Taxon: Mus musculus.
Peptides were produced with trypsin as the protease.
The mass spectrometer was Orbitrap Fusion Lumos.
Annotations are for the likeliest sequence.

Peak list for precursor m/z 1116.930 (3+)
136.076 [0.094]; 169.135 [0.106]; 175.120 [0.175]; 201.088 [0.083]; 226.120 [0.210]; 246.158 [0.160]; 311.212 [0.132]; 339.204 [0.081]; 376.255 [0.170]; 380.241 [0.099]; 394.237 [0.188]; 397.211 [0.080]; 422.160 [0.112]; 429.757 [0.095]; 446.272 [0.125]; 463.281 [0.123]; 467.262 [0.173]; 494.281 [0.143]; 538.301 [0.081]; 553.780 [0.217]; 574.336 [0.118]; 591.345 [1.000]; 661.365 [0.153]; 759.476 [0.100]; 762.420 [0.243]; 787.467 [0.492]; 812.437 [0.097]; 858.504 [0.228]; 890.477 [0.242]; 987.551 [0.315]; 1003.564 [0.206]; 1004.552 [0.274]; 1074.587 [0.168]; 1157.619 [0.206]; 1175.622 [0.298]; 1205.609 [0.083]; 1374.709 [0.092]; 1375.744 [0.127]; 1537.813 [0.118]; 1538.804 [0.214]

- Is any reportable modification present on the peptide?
  Yes. Reportable: a TMTpro tag on the N-terminus.

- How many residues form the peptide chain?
  Length: 30 residues.

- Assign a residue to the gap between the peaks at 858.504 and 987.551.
  Taking the difference yields 129.047, in agreement with glutamate (E), residue mass 129.043.

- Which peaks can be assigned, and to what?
  immonium Y	136.076
y(1)	175.120
int. AE	201.088
int. QP	226.120
y(2)	246.158
int. PAGL	339.204
b(1)	376.255
int. PVAE	397.211
int. YEE	422.160
y(4)	446.272
b(2)	463.281
int. PAGLGA	467.262
y(5)	574.336
b(3)	591.345
y(6)	661.365
a(5)	759.476
y(7)	762.420
b(5)	787.467
b(6)	858.504
y(8)	890.477
b(7)	987.551
y(9)	1003.564
b(8)	1074.587
b(9)-H2O	1157.619
b(9)	1175.622
y(12)	1374.709
y(13)	1537.813
y(13)+i	1538.804

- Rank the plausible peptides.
  [TMTpro]-ASQPVAESTPAGLGAAVYEEILQTSQSIAR
Probability: 0.99
Could also be: none

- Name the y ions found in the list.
  y1, y2, y4, y5, y6, y7, y8, y9, y12 and y13.

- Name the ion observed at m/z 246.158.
  The ion at m/z 246.158 is y(2), corresponding to the last 2 residues (AR), charge 1+.

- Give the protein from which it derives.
  Protein bassoon (Bsn, O88737), residues 1251 to 1280.